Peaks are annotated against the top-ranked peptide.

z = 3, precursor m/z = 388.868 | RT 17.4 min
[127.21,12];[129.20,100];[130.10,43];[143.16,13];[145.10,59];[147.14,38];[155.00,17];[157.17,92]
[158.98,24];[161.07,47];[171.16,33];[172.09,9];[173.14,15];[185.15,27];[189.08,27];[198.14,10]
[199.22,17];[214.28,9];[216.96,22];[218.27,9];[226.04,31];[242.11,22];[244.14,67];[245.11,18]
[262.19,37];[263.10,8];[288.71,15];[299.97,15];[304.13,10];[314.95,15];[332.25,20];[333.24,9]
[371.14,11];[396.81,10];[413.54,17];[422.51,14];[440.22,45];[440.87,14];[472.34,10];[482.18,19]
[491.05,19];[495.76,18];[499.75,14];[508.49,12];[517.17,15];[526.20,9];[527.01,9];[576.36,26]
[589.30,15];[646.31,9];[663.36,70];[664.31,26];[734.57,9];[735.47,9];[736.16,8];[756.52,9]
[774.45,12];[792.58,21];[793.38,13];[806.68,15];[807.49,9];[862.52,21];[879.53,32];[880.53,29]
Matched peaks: y1 +K = 147.14; y2 +D = 262.19; y4 +WK = 576.36; y4++ = 288.71; y5 +S = 663.36; y5++ = 332.25; y6++ +E = 396.81; y7 +S = 879.53; y7++ = 440.22; y8++ +T = 491.05; b2 +IA = 185.15; b6 = 589.30; y1-H2O = 129.20; y2-H2O = 244.14; a2 = 157.17; y5 isotope = 664.31
Interpretation: IATSESWKDK - firm
Modified residues: none; Chemical formula: C51H81N13O18; Calculated mass: 1163.5823 Da; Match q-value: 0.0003; Measured neutral mass: 1163.582 Da

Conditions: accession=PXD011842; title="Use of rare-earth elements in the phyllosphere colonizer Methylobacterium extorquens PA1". The origin of the sample is Methylorubrum extorquens PA1. Experimental condition: strain: PA1; material: bacterial cells. Protein cleavage by trypsin. Fragmentation was carried out by HCD, with Orbitrap Fusion as the instrument. Fragment m/z values are accurate only to about 0.5.